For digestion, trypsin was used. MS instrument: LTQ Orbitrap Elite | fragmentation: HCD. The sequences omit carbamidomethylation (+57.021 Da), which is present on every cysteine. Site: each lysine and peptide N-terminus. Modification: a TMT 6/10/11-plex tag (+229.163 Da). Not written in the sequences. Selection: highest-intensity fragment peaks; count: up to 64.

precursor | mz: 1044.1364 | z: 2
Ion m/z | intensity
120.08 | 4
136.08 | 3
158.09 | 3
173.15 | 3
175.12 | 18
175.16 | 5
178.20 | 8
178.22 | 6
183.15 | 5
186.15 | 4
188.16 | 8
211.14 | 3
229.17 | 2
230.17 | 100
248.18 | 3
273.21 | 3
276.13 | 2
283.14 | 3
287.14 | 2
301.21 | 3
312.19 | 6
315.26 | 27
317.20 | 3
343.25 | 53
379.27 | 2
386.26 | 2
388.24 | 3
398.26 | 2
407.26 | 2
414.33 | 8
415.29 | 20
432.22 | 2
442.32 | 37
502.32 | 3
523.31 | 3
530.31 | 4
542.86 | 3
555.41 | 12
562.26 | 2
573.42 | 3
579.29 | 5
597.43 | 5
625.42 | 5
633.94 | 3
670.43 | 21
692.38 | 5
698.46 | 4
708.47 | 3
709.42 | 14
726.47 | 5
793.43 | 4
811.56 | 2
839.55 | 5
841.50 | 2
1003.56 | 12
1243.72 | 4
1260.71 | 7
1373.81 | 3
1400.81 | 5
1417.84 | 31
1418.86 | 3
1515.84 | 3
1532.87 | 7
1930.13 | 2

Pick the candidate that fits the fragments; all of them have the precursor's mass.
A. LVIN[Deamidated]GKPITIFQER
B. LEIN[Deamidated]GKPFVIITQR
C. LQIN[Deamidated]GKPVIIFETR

The peptide is LVIN[Deamidated]GKPITIFQER (A). How many b and y ions match? 14 for A, 2 for B and 2 for C.

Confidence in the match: 99%
Peak annotations: 120.08 = imm(F), 158.09 = y1-NH3, 175.12 = y1, 183.15 = internal PI-CO, 211.14 = internal PI, 230.17 = cleaved tag, 276.13 = internal FQ, 287.14 = y2-NH3, 312.19 = internal PIT, 315.26 = a1, 343.25 = b1, 414.33 = a2, 415.29 = internal GK, 432.22 = y3, 442.32 = b2, 530.31 = internal N[Deamidated]GK, 555.41 = b3, 562.26 = y4-NH3, 579.29 = y4, 625.42 = internal GKPI, 670.43 = b4, 692.38 = y5, 698.46 = b9 2+, 709.42 = y10 2+, 793.43 = y6, 1003.56 = y8, 1400.81 = y10-NH3, 1417.84 = y10, 1515.84 = y11-NH3, 1532.87 = y11